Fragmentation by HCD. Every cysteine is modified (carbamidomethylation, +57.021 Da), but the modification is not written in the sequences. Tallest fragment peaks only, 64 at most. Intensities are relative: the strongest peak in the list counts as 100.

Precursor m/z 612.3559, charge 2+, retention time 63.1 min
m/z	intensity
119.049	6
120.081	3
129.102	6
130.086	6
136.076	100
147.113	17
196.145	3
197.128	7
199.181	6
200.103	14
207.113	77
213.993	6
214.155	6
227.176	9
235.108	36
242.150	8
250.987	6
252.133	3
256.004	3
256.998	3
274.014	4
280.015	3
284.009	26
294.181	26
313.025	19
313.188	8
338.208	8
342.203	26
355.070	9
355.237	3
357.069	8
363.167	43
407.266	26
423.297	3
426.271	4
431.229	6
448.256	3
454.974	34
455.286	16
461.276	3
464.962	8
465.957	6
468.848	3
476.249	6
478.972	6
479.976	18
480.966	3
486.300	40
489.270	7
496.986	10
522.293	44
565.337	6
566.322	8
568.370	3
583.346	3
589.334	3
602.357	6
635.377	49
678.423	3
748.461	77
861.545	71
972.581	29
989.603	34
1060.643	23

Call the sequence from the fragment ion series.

The precursor has m/z 612.3559 and charge 2+, which gives a neutral mass of 1222.697 Da.

y series, C-terminal residue first, counted from water plus a proton (19.018):
y1 147.113: +128.095 = K
y2 294.181: +147.068 = F
y3 407.266: +113.085 = L/I
y4 522.293: +115.027 = D
y5 635.377: +113.084 = L/I
y6 748.461: +113.084 = L/I
y7 861.545: +113.084 = L/I
y8 989.603: +128.058 = Q
y9 1060.643: +71.040 = A
Interval from the last y ion to the full peptide (MH+): 163.06 = Y

Here is the b series, read from the N-terminus and starting from a proton (1.007):
b2 235.108: +234.101 = a gap that may be A + Y, or F + S, or H + P (this step gives no order)
b3 363.167: +128.059 = Q
b4 476.249: +113.082 = L/I
b5 589.334: +113.085 = L/I

We match the spectrum to YAQLLIDLFK, calculated mass 1222.696 Da. The ladders do not distinguish L from I.

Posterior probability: 0.99
Marked peaks:
  147.113 y1
  294.181 y2
  407.266 y3
  522.293 y4
  635.377 y5
  748.461 y6
  861.545 y7
  989.603 y8
  1060.643 y9
  235.108 b2
  363.167 b3
  476.249 b4
  589.334 b5
  129.102 y1-H2O
  130.086 y1-NH3
  972.581 y8-NH3
  486.300 y8-H2O++
  207.113 a2
  448.256 a4
  199.181 internal-LL-CO
  200.103 internal-AQ
  214.155 internal-QL-CO
  227.176 internal-LL
  242.150 internal-QL
  313.188 internal-AQL
  342.203 internal-LID
  355.237 internal-QLL
  426.271 internal-AQLL
  455.286 internal-LLID
  489.270 internal-IDLF
  120.081 immonium F
  136.076 immonium Y